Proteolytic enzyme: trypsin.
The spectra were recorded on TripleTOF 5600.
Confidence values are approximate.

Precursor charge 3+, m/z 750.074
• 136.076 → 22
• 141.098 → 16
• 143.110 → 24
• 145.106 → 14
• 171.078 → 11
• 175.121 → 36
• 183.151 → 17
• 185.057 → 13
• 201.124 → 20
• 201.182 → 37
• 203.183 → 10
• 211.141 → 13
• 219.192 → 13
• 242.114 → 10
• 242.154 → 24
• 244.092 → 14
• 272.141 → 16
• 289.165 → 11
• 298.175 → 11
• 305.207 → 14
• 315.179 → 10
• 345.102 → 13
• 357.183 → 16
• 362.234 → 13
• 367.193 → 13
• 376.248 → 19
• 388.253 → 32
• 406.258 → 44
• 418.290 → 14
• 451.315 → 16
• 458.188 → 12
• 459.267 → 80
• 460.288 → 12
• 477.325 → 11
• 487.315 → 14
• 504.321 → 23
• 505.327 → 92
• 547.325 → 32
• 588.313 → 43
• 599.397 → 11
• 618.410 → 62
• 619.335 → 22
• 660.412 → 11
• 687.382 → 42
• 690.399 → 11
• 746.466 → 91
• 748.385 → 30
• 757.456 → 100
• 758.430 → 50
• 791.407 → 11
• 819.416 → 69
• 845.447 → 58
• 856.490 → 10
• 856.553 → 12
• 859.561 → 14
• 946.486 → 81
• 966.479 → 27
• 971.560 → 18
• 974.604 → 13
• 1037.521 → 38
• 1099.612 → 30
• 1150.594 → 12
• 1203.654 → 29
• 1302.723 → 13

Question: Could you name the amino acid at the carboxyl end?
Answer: Arginine (R).

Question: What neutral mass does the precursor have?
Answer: That works out to 2247.200 Da: (m/z − 1.00728) × 3.

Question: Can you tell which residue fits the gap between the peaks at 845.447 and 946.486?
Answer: Observed 101.039, residue mass 101.048, matched to threonine (T).

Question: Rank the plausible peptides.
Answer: [iTRAQ8plex]-TVLQIDDNVTSAVEGINR
Estimated confidence: high, 99%

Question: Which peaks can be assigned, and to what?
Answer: 505.327 b2, 746.466 b4, 946.486 y9, 459.267 y4, 618.410 b3, 845.447 y8, 758.430 y7, 406.258 b1, 588.313 y5, 687.382 y6, 175.121 y1, 1203.654 b8, 201.124 int. VT, 272.141 y2-17, 859.561 b5, 487.315 b2-18, 1302.723 b9, 345.102 int. DDN, 458.188 int. IDDN, 477.325 a2, 289.165 y2

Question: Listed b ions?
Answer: b1, b2, b3, b4, b5, b8 and b9.